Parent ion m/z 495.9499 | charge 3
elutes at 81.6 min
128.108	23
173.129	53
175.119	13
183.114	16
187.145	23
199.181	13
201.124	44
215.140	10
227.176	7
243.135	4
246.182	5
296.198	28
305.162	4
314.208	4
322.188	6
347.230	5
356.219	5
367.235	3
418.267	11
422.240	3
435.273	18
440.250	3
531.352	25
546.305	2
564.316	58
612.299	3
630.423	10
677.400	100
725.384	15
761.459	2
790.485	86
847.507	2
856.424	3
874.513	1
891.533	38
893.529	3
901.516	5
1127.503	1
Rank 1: LPAASLGDMVLATVK [confident, 99%]
Elemental formula: C66H116N16O20S
Mass error: +0.4 ppm
Bonds covered: 7 of 14
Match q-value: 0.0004
Species: Plasmodium falciparum
Stretches of unproven order: L1-S5, L6-D8, V14-K15
Peak identities:
m/z 201.124: y(4)-NH3²⁺
m/z 246.182: y(2)
m/z 347.230: y(3)
m/z 418.267: y(4)
m/z 422.240: b(5)-H2O
m/z 440.250: b(5)
m/z 531.352: y(5)
m/z 630.423: y(6)
m/z 725.384: b(8)
m/z 761.459: y(7)
m/z 856.424: b(9)

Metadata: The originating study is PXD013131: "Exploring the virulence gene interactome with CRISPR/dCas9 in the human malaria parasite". This one is from Plasmodium falciparum 3D7. Conditions of this sample: strain: 3D7. Peptides were produced with trypsin as the protease. MS2 spectra: HCD, acquired on Q Exactive HF-X.